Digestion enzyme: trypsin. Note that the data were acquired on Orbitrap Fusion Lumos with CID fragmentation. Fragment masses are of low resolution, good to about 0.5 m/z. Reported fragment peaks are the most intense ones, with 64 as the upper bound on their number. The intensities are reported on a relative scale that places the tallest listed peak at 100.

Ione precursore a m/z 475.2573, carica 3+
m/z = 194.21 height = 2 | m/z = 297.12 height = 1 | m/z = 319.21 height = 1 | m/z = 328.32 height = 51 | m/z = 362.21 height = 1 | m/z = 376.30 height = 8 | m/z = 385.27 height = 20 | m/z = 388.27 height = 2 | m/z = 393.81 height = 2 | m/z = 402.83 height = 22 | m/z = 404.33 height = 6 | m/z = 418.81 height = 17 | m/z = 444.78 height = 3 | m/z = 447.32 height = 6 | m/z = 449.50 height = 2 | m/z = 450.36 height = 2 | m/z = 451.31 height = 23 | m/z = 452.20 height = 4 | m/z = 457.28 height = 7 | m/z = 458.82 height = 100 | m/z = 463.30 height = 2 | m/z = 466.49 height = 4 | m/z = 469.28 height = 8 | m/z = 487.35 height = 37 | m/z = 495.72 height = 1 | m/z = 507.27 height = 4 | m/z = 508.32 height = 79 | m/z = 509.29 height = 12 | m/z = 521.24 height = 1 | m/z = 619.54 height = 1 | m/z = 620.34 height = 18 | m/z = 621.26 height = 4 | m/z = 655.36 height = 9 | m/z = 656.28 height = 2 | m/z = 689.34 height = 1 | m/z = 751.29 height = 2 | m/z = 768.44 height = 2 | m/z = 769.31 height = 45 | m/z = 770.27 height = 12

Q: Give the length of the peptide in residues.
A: The peptide has 7 residues.

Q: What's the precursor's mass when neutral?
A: The expression (m/z − 1.00728) × 3 evaluates to 1422.750 Da.

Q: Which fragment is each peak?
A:
451.31 → y1 +K[+304.2071]
508.32 → y2 +G
655.36 → y3 +F
328.32 → y3++
402.83 → y4++ +C[+45.9877]
620.34 → b3 +[+304.2071]-SEV
769.31 → b4 +C[+45.9877]
385.27 → b4++
458.82 → b5++ +F
487.35 → b6++ +G
376.30 → b4-H2O++
469.28 → precursor-H2O+++
509.29 → y2 iso1
621.26 → b3 iso1
656.28 → y3 iso1
770.27 → b4 iso1

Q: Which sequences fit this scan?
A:
1. [+304.2071]-SEVC[+45.9877]FGK[+304.2071] [99%]

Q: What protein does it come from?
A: Guanine nucleotide-binding protein-like 3 (GNL3, Q9BVP2), residues 231 to 237.

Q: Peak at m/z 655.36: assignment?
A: The peak at m/z 655.36 is y3: the last 3 residues (FGK), charge 1+.

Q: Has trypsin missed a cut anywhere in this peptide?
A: No missed sites.

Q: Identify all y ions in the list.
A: y1, y2, y3 and y4.